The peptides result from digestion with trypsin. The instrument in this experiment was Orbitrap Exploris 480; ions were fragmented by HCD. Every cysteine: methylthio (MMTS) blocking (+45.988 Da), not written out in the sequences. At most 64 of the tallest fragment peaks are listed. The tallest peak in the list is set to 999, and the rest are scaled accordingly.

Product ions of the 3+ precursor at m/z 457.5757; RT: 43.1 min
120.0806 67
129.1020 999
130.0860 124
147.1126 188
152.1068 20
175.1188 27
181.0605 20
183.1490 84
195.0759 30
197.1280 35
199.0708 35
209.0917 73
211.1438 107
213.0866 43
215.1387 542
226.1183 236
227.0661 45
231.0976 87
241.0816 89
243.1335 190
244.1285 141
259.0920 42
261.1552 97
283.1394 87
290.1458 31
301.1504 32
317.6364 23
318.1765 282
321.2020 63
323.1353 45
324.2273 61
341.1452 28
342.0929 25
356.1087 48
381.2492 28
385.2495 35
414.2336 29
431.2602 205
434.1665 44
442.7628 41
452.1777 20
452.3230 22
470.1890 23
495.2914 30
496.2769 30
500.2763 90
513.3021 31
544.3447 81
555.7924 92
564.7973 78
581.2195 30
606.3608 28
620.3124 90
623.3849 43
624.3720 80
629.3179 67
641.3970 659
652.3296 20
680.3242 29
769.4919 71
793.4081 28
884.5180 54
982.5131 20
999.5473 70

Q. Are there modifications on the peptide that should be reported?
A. No modifications to list.

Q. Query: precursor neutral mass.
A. It is 1369.705 Da, since (m/z − 1.00728) × 3 gives that value.

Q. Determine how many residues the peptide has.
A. 12 residues.

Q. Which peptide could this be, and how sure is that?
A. LEEDDKPLLGNK
Probability: 99%

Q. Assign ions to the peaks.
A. 147.1126 y1, 261.1552 y2, 318.1765 y3, 431.2602 y4, 544.3447 y5, 641.3970 y6, 321.2020 y6++, 769.4919 y7, 385.2495 y7++, 884.5180 y8, 442.7628 y8++, 999.5473 y9, 500.2763 y9++, 564.7973 y10++, 629.3179 y11++, 243.1335 b2, 555.7924 b10++, 129.1020 y1-H2O, 130.0860 y1-NH3, 244.1285 y2-NH3, 301.1504 y3-NH3, 414.2336 y4-NH3, 624.3720 y6-NH3, 982.5131 y9-NH3, 620.3124 y11-H2O++, 215.1387 a2, 183.1490 int(PL-CO), 211.1438 int(PL), 231.0976 int(EE-CO), 241.0816 int(EE-H2O), 259.0920 int(EE), 324.2273 int(PLL), 381.2492 int(PLLG), 452.3230 int(KPLL), 495.2914 int(PLLGN)

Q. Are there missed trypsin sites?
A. Zero missed sites.

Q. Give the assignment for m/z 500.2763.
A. The peak at m/z 500.2763 is the ion y9++, which here means the last 9 residues (DDKPLLGNK), charge 2+.

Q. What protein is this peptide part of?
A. Phospholipid/glycerol acyltransferase domain-containing protein (AXG93_517s1040, A0A176VJU8), residues 89 to 100; the same sequence is also encoded elsewhere (other genes: 1).